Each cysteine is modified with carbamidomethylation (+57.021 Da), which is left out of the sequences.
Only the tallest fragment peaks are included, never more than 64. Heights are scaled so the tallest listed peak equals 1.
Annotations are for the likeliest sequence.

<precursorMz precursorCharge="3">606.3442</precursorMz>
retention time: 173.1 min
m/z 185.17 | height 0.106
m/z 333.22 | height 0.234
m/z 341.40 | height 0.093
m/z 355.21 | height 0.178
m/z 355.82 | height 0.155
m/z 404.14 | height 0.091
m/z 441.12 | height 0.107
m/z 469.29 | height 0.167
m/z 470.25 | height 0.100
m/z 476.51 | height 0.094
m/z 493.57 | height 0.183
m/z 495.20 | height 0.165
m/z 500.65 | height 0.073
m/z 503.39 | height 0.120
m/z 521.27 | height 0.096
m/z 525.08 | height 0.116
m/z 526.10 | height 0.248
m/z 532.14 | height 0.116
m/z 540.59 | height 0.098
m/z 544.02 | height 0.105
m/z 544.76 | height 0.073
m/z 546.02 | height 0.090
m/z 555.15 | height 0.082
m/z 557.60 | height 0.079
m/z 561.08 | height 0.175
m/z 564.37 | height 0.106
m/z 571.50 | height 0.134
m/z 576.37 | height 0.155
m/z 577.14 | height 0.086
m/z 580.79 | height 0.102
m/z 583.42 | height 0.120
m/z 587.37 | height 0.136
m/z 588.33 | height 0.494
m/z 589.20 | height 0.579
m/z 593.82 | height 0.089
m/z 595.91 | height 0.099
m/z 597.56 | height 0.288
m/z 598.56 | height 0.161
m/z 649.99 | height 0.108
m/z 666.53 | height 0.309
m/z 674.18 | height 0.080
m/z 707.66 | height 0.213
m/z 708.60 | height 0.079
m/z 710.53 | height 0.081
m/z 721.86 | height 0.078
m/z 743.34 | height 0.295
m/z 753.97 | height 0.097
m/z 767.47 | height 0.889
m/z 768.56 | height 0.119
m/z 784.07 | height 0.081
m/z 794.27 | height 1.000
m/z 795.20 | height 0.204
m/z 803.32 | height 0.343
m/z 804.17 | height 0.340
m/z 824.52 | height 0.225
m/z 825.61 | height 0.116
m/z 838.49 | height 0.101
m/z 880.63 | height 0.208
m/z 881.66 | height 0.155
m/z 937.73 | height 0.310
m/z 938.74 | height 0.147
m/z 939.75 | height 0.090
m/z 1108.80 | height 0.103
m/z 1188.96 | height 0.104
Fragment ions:
y2 333.22
y4 503.39
y5 666.53
y6 767.47
y7 880.63
y7²⁺ 441.12
y9 1108.80
y9²⁺ 555.15
y14²⁺ 803.32
b8 824.52
b9 937.73
b9²⁺ 469.29
b10²⁺ 526.10
b11²⁺ 576.37
b13²⁺ 707.66
b14²⁺ 743.34
y14-H2O²⁺ 794.27
a2 185.17
y3 or b8-H2O²⁺ 404.14
y6 13C 768.56
b8 13C 825.61
b9 13C 938.74
Likeliest peptide: LVVSNPVDILTYVAWK
Chance of being right: 55%
Competing matches: IVVSNPVDILTYVAWK (45%)

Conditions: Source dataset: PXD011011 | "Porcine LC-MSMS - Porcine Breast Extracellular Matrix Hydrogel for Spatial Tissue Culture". The analysed material came from Sus scrofa domesticus. Breast fatty tissue homogenised, defatted, decellularised with Triton X-100 or CHAPSO plus lipase, lyophilised; ECM proteins extracted with NaCl and urea/thiourea gradient, pooled, dialysed; LC-MS/MS on LTQ Orbitrap Elite. Conditions of this sample: material: decellularized breast fatty tissue extracellular matrix. The protease used was trypsin. The instrument used was LTQ Orbitrap Elite. Fragments were measured at unit resolution, so match them within 0.5 m/z.